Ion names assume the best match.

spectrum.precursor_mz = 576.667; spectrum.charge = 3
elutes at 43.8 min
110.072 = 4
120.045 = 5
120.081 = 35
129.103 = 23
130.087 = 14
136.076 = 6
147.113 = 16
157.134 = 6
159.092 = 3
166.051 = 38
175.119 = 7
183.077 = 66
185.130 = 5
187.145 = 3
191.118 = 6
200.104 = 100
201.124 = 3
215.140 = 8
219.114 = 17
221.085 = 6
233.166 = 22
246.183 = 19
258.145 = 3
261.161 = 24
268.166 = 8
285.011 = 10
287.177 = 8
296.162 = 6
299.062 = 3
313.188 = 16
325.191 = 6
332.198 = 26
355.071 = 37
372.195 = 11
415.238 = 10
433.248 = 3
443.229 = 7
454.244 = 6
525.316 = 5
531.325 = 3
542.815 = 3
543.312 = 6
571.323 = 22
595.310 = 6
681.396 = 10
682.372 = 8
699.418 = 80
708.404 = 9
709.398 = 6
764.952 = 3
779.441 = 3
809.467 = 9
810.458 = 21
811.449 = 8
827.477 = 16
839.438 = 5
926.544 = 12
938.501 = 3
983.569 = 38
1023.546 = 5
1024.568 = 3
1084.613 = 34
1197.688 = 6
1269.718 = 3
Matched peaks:
120.081,imm. F
157.134,internal-AL-CO
183.077,b2-NH3
185.130,internal-AL
187.145,internal-LT-CO
191.118,internal-FA-CO
200.104,b2
215.140,internal-LT
219.114,internal-FA
233.166,internal-LF-CO
246.183,y2
258.145,internal-Q[Deamidated]K
261.161,internal-LF
296.162,b3-NH3
313.188,b3
325.191,internal-VQP
332.198,internal-LFA
433.248,internal-FALT
443.229,b4-NH3
454.244,internal-PARQ[Deamidated]
531.325,y4
542.815,y10^2
699.418,y6
708.404,y13^2
764.952,y14^2
810.458,y7-NH3
827.477,y7
926.544,y8
983.569,y9
1084.613,y10
1197.688,y11
Best hit: AQLFALTGVQPARQ[Deamidated]KV
Reliability: confident, 99%
Other possibilities: n/a
PTMs: deamidation on Q14; Theoretical neutral mass: 1726.9730 Da; Intensity explained: 66%; Bonds covered: 10 of 15; Source protein: Ubiquitin carboxyl-terminal hydrolase 14 (USP14, P54578); Protein positions: 31-46; Taxon: Homo sapiens; Residues the ladder does not order: A1-Q2, F4-A5, P11-A12, R13-Q14, K15-V16

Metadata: Source species: Homo sapiens. Note that fragmentation was by HCD.